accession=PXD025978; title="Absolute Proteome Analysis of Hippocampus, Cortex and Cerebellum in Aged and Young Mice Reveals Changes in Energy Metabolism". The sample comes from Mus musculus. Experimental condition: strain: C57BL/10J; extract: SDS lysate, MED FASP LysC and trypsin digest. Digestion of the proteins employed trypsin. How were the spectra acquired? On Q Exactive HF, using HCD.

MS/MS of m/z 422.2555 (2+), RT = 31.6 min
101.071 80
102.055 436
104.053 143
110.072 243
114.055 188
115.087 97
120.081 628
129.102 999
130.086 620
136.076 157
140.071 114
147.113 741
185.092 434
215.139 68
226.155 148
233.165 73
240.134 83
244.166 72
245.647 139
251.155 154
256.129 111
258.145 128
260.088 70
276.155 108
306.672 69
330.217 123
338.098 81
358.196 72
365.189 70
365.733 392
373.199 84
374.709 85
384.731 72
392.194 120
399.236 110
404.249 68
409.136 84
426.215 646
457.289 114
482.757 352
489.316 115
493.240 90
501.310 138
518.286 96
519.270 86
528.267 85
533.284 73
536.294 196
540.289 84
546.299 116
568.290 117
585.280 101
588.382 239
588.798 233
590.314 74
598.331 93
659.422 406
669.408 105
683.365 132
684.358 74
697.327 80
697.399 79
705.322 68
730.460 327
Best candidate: (+42.01)-AAAVRSVK, almost certain, 99%
Precursor error: -1.1 ppm
Share of listed intensity explained: 42%
Bonds covered: 6 of 7
Protein match: 3-hydroxyacyl-CoA dehydrogenase type-2 (Hsd17b10, O08756)
Protein's organism: Mus musculus
Fragment matches: 147.113: y1 | 489.316: y4 | 588.382: y5 | 659.422: y6 | 330.217: y6++ | 730.460: y7 | 365.733: y7++ | 114.055: b1 | 185.092: b2 | 256.129: b3 | 598.331: b6 | 697.399: b7 | 129.102: y1-H2O | 130.086: y1-NH3 | 669.408: a7
Another precursor seems to contribute: ELRHFISGDEPKEK/4 at m/z 421.97, with 276.155: y2 | 399.236: b3 | 404.249: y3 | 536.294: b4 | 683.365: b5